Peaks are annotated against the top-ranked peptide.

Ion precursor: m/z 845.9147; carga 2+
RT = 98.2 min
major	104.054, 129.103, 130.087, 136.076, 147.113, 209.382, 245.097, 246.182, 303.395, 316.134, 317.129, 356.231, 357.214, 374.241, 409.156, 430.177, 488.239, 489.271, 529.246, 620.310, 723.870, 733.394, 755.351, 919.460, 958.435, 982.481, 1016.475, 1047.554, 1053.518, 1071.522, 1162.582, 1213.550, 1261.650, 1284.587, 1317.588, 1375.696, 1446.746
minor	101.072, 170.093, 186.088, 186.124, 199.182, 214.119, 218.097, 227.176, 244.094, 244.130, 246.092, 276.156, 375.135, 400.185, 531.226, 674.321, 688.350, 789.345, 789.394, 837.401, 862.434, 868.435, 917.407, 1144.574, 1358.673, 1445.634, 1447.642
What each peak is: 147.113: y1 +K | 246.182: y2 +V | 374.241: y3 +Q | 489.271: y4 +D | 620.310: y5 +M | 733.394: y6 +L | 862.434: y7 +E | 919.460: y8 +G | 1047.554: y9 +K | 1162.582: y10 +D | 1261.650: y11 +V | 1375.696: y12 +N | 688.350: y12++ | 723.870: y13++ +A | 789.394: y14++ +M | 245.097: b2 +(ac)-AM | 316.134: b3 +A | 430.177: b4 +N | 529.246: b5 +V | 958.435: b9 | 1071.522: b10 +L | 1317.588: b12 +MD | 1445.634: b13 +Q | 129.103: y1-H2O | 130.087: y1-NH3 | 356.231: y3-H2O | 357.214: y3-NH3 | 1144.574: y10-H2O | 1358.673: y12-NH3 | 1053.518: b10-H2O | 837.401: precursor-NH3++ | 186.088: internal-AN | 186.124: internal-KG | 214.119: internal-NV | 244.094: internal-DQ | 244.130: internal-DK | 317.129: internal-MAN | 375.135: internal-MDQ | 400.185: internal-ANVD | 101.072: imm. Q | 104.054: imm. M
Assignment: (ac)-AMANVDKGELMDQVK, probability 0.99
Mods: acetylation on the N-terminus
Chemical formula: C70H119N19O25S2
Precursor error: +4.9 ppm
Matched intensity: 78%
Protein match: Mitochondrial import inner membrane translocase subunit (Dmel\CG34132, Q0E8V7)
Position in protein: 2-16
Organism: Drosophila melanogaster
Precursor neutral mass: 1689.815 Da
Order not shown by the fragments: none
Further peaks fit a co-eluting peptide: NMYAC(cam)ANLSQMYAR, charge 2, m/z 846.87; its peaks: 246.092: b2 | 409.156: b3 | 755.351: y6 | 868.435: y7 | 982.481: y8 | 1213.550: y10 | 1284.587: y11

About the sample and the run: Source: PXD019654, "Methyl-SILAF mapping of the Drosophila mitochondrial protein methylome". In terms of species, the sample is from Drosophila melanogaster. Enzymatic digestion was performed using trypsin. Note that fragmentation was by HCD.